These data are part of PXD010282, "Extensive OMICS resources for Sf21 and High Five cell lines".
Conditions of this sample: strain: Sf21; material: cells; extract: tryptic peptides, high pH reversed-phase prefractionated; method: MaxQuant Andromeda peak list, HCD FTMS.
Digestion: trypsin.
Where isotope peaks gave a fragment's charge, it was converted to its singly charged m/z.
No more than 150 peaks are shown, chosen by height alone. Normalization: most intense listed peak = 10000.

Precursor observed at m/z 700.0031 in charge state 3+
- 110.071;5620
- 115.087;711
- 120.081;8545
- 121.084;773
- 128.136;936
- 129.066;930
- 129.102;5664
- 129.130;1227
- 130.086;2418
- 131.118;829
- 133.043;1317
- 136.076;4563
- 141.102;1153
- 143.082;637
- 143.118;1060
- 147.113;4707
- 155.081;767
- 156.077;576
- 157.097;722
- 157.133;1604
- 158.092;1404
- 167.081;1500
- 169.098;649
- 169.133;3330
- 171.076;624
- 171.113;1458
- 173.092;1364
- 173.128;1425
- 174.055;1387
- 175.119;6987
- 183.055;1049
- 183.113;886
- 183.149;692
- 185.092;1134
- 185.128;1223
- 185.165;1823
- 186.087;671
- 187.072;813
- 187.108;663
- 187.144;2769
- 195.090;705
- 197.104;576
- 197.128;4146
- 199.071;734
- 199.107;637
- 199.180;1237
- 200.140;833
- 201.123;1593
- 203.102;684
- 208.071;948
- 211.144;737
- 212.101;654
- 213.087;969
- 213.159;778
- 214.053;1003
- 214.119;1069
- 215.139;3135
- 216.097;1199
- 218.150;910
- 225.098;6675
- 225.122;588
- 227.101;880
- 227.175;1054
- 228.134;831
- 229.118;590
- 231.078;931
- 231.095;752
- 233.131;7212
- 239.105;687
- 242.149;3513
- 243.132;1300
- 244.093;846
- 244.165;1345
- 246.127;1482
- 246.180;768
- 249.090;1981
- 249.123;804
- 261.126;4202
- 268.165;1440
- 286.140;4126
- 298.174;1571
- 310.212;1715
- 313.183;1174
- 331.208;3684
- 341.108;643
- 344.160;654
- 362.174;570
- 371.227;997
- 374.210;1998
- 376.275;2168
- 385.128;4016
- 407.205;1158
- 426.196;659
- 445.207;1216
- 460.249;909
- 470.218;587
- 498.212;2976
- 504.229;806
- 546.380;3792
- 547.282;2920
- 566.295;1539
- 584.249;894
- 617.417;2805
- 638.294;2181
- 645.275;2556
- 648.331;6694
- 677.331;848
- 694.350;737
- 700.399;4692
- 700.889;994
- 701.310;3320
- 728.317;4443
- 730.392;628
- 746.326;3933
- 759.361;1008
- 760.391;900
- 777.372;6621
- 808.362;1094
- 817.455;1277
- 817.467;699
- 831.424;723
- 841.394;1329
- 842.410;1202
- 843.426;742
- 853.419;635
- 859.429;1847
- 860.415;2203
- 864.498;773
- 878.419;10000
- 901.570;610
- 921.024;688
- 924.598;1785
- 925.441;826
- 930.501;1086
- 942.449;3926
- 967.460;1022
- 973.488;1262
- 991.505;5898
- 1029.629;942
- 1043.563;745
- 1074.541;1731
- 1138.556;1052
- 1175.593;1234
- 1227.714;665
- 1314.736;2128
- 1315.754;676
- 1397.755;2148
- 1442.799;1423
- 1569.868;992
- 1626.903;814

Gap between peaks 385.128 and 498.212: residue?
Between the peaks lies a gap of 113.084, matching leucine or isoleucine (L/I), for which the residue mass is 113.084.

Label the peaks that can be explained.
175.12 y1, 331.21 y3, 460.25 y4, 547.28 y5, 648.33 y6, 777.37 y7, 878.42 y8, 991.51 y9, 225.10 b2, 385.13 b3, 498.21 b4, 645.28 b5, 746.33 b6, 158.09 y1-NH3, 759.36 y7-H2O, 860.42 y8-H2O, 973.49 y9-H2O, 1074.54 y10-CH4SO, 1175.59 y11-CH4SO, 728.32 b6-H2O, 841.39 b7-H2O, 942.45 b8-H2O, 197.10 a2, 470.22 a4, 129.10 int(GV-CO), 157.10 int(GV), 187.07 int(EG), 187.14 int(TI-CO), 197.13 int(TI-H2O), 203.10 int(TE-CO), 213.09 int(TE-H2O), 215.14 int(TI), 231.08 int(TM(ox)-H2O), 231.10 int(TE), 233.13 int(M(ox)L-CO), 249.09 int(TM(ox)), 249.12 int(FT), 261.13 int(M(ox)L), 286.14 int(EGV), 344.16 int(ITM(ox)-H2O), 362.17 int(ITM(ox)), 110.07 imm. H, 120.08 imm. F, 133.04 imm. C(cam), 121.08 imm. F iso1, 842.41 b7-H2O iso1, 843.43 b7-H2O iso2

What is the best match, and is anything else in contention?
- SHC(cam)IFTITM(ox)LTETSEGVR (99%)

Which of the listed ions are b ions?
b2, b3, b4, b5 and b6.

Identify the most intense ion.
Ion y8 is the peak at m/z 878.419: the last 8 residues (TETSEGVR), charge 1+.

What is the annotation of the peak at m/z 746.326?
mz=746.326; ion=b6; description=the first 6 residues (SHCIFT), charge 1+